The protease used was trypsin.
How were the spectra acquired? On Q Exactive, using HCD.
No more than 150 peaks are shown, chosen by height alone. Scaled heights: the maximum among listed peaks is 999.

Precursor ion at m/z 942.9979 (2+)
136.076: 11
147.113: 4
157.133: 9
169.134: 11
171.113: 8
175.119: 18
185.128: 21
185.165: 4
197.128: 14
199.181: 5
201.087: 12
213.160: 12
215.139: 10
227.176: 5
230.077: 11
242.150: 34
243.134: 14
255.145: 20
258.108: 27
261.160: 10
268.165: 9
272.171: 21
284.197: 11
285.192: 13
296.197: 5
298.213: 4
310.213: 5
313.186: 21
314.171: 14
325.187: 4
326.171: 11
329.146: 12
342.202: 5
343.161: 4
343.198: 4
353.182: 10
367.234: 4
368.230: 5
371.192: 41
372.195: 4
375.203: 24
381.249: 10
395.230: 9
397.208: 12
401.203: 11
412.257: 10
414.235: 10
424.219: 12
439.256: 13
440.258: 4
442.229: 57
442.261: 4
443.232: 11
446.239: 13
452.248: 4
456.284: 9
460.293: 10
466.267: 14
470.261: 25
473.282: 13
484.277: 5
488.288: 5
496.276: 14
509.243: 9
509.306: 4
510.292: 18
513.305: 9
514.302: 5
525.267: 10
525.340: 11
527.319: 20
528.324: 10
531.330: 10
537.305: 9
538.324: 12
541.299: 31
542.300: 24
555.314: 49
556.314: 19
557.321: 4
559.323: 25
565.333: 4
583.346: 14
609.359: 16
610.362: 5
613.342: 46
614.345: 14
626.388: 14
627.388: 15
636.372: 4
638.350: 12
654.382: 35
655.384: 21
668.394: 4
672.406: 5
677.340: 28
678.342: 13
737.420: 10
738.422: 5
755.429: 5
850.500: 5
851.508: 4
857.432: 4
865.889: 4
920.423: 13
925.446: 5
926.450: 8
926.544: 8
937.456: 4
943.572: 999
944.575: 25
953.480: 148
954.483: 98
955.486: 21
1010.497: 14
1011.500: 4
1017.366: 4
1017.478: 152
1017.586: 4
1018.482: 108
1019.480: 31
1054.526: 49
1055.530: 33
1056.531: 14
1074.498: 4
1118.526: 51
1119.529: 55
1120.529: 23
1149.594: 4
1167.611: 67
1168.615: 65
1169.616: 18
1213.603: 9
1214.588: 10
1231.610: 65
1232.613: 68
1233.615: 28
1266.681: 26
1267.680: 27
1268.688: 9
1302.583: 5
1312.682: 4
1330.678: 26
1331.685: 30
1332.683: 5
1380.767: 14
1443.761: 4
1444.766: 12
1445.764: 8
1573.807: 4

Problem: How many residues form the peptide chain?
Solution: It contains 20 residues.

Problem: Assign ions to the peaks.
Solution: 157.13 = a(2) | 175.12 = y(1) | 185.13 = b(2) | 242.15 = b(3) | 258.11 = internal GAE | 285.19 = a(4) | 313.19 = b(4) | 314.17 = internal AEL | 342.20 = internal ELV | 371.19 = internal LGAE | 372.20 = internal LGAE+i | 414.24 = a(5) | 424.22 = b(5)-H2O | 442.23 = b(5) | 443.23 = b(5)+i | 473.28 = y(5) | 509.24 = y(11)²⁺ | 527.32 = a(6) | 528.32 = a(6)+i | 537.31 = b(6)-H2O | 555.31 = b(6) | 556.31 = b(6)+i | 557.32 = b(6)+2i | 613.34 = y(7)-CH4SO | 614.35 = y(7)-CH4SO+i | 626.39 = a(7) | 636.37 = b(7)-H2O | 654.38 = b(7) | 655.38 = b(7)+i | 677.34 = y(7) | 678.34 = y(7)+i | 850.50 = b(9)-H2O | 851.51 = b(9)-H2O+i | 920.42 = y(10) | 953.48 = y(11)-CH4SO | 954.48 = y(11)-CH4SO+i | 955.49 = y(11)-CH4SO+2i | 1017.48 = y(11) | 1018.48 = y(11)+i | 1019.48 = y(11)+2i | 1054.53 = y(12)-CH4SO | 1055.53 = y(12)-CH4SO+i | 1056.53 = y(12)-CH4SO+2i | 1118.53 = y(12) | 1119.53 = y(12)+i | 1120.53 = y(12)+2i | 1167.61 = y(13)-CH4SO | 1168.62 = y(13)-CH4SO+i | 1169.62 = y(13)-CH4SO+2i | 1213.60 = y(13)-H2O | 1214.59 = y(13)-NH3 | 1231.61 = y(13) | 1232.61 = y(13)+i | 1233.62 = y(13)+2i | 1266.68 = y(14)-CH4SO | 1267.68 = y(14)-CH4SO+i | 1268.69 = y(14)-CH4SO+2i | 1330.68 = y(14) | 1331.69 = y(14)+i | 1332.68 = y(14)+2i | 1443.76 = y(15)

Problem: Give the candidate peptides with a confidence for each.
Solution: ALGAELVLTPGADGM(ox)GGAIR
Assignment confidence: high, 99%
Next best: none

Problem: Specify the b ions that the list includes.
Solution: b2, b3, b4, b5, b6 and b7.

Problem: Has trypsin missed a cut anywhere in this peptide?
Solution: Missed cleavages: none.